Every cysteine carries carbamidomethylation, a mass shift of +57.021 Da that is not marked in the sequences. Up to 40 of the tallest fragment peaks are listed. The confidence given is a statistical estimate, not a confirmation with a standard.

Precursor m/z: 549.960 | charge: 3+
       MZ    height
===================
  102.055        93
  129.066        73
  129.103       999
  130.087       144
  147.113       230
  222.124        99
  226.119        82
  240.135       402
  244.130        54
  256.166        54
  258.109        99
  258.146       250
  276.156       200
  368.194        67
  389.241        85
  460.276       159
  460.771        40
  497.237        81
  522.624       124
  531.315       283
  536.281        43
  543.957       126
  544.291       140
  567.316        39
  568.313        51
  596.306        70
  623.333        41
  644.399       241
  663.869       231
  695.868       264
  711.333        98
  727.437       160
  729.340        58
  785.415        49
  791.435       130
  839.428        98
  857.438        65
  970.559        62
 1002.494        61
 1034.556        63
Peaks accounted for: 129.103 -> y1-H2O | 240.135 -> b2-H2O | 531.315 -> y5 | 695.868 -> y13^2+ | 258.146 -> b2 | 644.399 -> y6 | 663.869 -> y13-CH4SO^2+ | 147.113 -> y1 | 276.156 -> y2 | 727.437 -> y7-CH4SO | 460.276 -> y4 | 130.087 -> y1-NH3 | 544.291 -> precursor-H2O^3+ iso1 | 791.435 -> y7 | 543.957 -> precursor-H2O^3+ | 258.109 -> int(GAE) | 839.428 -> b8-H2O | 711.333 -> b7-H2O | 102.055 -> a1 | 389.241 -> y3 | 497.237 -> b5-H2O | 129.066 -> int(GA) | 596.306 -> b6-H2O | 368.194 -> b4-H2O | 857.438 -> b8 | 1034.556 -> y9 | 970.559 -> y9-CH4SO | 729.340 -> b7 | 256.166 -> int(IAA) | 244.130 -> int(DK) | 567.316 -> y10^2+
What it could be:
1) EKGAEVDKM(+15.99)IAAIEK (very strong, 99%)
Mods: oxidation on M9 | Calculated monoisotopic mass: 1646.8549 Da | Cleavages seen: 11 of 14 | Stretches of unproven order: E1-K2, G3-E5

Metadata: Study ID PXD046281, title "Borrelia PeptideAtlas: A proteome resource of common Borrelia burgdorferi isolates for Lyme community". The origin of the sample is Borreliella burgdorferi. Experimental condition: run type: fraction series; strain: B31-5A4; extract: total proteome, high pH reversed-phase fractionation; fraction: fraction 14.